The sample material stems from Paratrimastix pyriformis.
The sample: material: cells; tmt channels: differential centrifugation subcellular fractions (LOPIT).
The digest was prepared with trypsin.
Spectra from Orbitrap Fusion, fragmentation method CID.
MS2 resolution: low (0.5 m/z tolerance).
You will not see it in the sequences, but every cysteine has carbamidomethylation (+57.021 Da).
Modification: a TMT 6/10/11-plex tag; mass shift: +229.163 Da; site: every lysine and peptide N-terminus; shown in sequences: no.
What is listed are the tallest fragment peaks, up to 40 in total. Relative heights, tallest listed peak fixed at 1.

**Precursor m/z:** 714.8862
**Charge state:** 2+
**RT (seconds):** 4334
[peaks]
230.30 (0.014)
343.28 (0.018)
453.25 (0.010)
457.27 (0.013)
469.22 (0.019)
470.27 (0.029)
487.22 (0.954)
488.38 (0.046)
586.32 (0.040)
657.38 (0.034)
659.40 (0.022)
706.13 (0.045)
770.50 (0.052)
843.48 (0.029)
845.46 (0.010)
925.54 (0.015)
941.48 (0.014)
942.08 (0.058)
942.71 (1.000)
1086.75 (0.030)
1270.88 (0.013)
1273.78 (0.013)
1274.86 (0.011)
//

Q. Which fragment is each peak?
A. 487.22 is y4 | 659.40 is y6 | 843.48 is y8 | 1086.75 is y10 | 343.28 is b1 | 586.32 is b3 | 657.38 is b4 | 770.50 is b5 | 942.71 is b7 | 470.27 is y4-NH3 | 925.54 is b7-NH3 | 706.13 is p-H2O 2+ | 488.38 is y4 isotope

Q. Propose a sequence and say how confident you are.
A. INEALGDPQSR
Chance of being right: 0.99

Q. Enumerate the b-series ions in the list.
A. b1, b3, b4, b5 and b7.

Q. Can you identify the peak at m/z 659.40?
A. The annotation at m/z 659.40 is y6, which stands for the last 6 residues (GDPQSR), charge 1+.